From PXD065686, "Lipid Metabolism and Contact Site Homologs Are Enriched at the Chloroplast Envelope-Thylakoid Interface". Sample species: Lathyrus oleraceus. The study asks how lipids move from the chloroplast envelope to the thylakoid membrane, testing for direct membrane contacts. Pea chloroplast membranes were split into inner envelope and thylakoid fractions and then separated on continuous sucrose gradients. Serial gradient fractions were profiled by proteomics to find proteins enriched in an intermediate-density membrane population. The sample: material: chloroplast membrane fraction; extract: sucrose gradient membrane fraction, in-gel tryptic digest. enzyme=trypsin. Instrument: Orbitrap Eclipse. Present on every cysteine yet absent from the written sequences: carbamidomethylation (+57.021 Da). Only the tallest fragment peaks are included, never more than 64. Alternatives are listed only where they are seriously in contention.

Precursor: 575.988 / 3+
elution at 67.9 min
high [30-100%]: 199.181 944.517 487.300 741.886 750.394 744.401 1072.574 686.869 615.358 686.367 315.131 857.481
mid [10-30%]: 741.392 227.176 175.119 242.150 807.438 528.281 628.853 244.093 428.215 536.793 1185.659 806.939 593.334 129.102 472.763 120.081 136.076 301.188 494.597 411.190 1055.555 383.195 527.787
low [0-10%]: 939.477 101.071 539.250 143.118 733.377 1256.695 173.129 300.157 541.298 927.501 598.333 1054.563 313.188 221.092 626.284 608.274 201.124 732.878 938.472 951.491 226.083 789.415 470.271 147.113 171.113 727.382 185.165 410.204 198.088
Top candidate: LLQDALQSLEQPSKR 99%
Molecular formula: C74H128N22O25
Calculated monoisotopic mass: 1724.9421 Da
Intensity explained: 84%
Cleavages seen: 12 of 14
Protein: 16S rRNA processing protein RimM (KIW84_071706, A0A9D4ZU32)
Protein positions: 371-385
Taxon: Pisum sativum
Precursor neutral mass: 1724.942 Da
Stretches of unproven order: P12-K14
Fragment ions:
mz,ion
199.181,a2
944.517,y8
487.300,y4
741.886,y13-NH3²⁺
750.394,y13²⁺
744.401,y6
1072.574,y9
686.869,y12²⁺ iso1
615.358,y5
686.367,y12²⁺
315.131,int QDA
857.481,y7
741.392,y13-H2O²⁺
227.176,b2
175.119,y1
242.150,int LQ
807.438,y14²⁺ iso1
528.281,y9-NH3²⁺
628.853,y11²⁺
244.093,int QD
428.215,int LQDA
536.793,y9²⁺
1185.659,y10
806.939,y14²⁺
593.334,y10²⁺
472.763,y8²⁺
1055.555,y9-NH3
527.787,y9-H2O²⁺
101.071,Imm-Q
1256.695,y11
173.129,int SL-CO
300.157,int DAL
541.298,b5
598.333,y5-NH3
1054.563,y9-H2O
313.188,int ALQ
201.124,int SL
470.271,y4-NH3